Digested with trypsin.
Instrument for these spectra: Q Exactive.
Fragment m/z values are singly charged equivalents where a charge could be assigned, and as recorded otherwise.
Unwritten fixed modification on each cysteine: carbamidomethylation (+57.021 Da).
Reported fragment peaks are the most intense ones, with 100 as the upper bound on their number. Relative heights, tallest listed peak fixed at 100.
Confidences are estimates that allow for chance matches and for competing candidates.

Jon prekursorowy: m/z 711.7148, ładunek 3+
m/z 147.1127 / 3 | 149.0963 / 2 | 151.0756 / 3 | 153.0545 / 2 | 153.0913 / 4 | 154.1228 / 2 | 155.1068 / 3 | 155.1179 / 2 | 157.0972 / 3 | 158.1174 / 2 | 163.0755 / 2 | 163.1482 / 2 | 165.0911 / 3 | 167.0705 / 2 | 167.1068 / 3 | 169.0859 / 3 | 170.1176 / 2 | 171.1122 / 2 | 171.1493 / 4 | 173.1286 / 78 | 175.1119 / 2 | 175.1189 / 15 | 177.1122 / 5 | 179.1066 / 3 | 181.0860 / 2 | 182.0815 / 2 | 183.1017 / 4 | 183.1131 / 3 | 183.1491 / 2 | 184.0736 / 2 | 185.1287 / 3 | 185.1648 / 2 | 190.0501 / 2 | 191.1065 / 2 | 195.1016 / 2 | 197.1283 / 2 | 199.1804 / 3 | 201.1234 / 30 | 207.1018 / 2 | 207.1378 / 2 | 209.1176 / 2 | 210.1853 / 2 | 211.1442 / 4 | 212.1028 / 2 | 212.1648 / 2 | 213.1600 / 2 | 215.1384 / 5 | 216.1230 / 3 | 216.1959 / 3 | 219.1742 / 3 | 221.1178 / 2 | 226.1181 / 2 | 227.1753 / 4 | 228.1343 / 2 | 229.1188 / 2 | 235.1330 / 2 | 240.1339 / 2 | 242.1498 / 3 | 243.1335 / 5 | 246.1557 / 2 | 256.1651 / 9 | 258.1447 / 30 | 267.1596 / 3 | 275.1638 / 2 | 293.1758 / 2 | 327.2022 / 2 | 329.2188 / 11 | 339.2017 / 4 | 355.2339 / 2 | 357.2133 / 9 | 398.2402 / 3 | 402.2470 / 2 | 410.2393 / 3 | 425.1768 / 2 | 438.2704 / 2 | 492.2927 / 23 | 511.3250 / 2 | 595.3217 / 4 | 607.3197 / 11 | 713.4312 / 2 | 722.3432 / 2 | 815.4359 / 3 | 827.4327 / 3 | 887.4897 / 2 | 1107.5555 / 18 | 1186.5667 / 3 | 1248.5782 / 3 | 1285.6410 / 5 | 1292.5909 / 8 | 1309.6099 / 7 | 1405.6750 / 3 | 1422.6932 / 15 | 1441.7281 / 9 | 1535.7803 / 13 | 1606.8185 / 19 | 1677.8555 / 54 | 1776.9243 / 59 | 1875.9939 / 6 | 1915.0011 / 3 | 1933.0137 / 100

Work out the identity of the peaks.
y1 (175.1189); y2 (246.1557); y4 (492.2927); y5 (607.3197); y6 (722.3432); y9 (1107.5555); y11 (1309.6099); y12 (1422.6932); y13 (1535.7803); y14 (1606.8185); y15 (1677.8555); y16 (1776.9243); y17 (1875.9939); y18 (1933.0137); b2 (201.1234); b3 (258.1447); b4 (357.2133); y11-17 (1292.5909); y12-17 (1405.6750); y18-18 (1915.0011); b2-18 (183.1131); b3-18 (240.1339); b4-18 (339.2017); b5-18 (438.2704); a2 (173.1286); a4 (329.2188); internal-VG (157.0972); internal-VA (171.1122); internal-AL (185.1287); internal-LL-28 (199.1804); internal-LL (227.1753); internal-VAA (242.1498); internal-VGV (256.1651); internal-GVVA (327.2022); internal-VGVV (355.2339)

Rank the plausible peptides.
- TVGVVAALLSDTQRDDFVAR (99%)